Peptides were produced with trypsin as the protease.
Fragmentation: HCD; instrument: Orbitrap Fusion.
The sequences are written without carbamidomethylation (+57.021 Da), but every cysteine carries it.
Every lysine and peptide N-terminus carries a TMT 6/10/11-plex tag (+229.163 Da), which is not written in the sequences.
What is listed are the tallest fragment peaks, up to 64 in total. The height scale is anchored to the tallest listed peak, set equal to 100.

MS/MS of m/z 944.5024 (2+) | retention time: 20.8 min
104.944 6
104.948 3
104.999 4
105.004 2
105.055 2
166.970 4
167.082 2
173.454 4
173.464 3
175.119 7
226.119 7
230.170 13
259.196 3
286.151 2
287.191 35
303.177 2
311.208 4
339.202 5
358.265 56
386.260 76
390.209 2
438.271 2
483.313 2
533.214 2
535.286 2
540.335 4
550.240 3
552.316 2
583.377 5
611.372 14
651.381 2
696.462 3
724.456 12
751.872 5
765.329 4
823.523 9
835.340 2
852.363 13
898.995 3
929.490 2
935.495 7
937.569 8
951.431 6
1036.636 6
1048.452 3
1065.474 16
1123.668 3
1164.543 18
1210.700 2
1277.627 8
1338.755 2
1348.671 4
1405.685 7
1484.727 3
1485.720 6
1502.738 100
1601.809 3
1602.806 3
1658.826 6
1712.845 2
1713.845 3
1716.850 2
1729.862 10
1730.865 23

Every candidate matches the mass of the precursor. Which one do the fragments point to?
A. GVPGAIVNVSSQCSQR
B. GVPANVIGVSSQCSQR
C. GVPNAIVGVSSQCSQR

A, GVPGAIVNVSSQCSQR.

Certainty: 0.99
Peak annotations: 175.119 [y1]; 226.119 [internal-PGA]; 230.170 [whole tag]; 259.196 [a1]; 286.151 [y2-NH3]; 287.191 [b1]; 303.177 [y2]; 339.202 [internal-PGAI]; 358.265 [a2]; 386.260 [b2]; 390.209 [y3]; 438.271 [internal-PGAIV]; 483.313 [b3]; 533.214 [y4-NH3]; 540.335 [b4]; 550.240 [y4]; 552.316 [internal-PGAIVN]; 583.377 [a5]; 611.372 [b5]; 696.462 [a6]; 724.456 [b6]; 751.872 [y14++]; 765.329 [y6]; 823.523 [b7]; 835.340 [y7-NH3]; 852.363 [y7]; 935.495 [parent-H2O++]; 937.569 [b8]; 951.431 [y8]; 1036.636 [b9]; 1048.452 [y9-NH3]; 1065.474 [y9]; 1123.668 [b10]; 1164.543 [y10]; 1210.700 [b11]; 1277.627 [y11]; 1338.755 [b12]; 1348.671 [y12]; 1405.685 [y13]; 1484.727 [y14-H2O]; 1485.720 [y14-NH3]; 1502.738 [y14]; 1601.809 [y15]; 1602.806 [y15 iso1]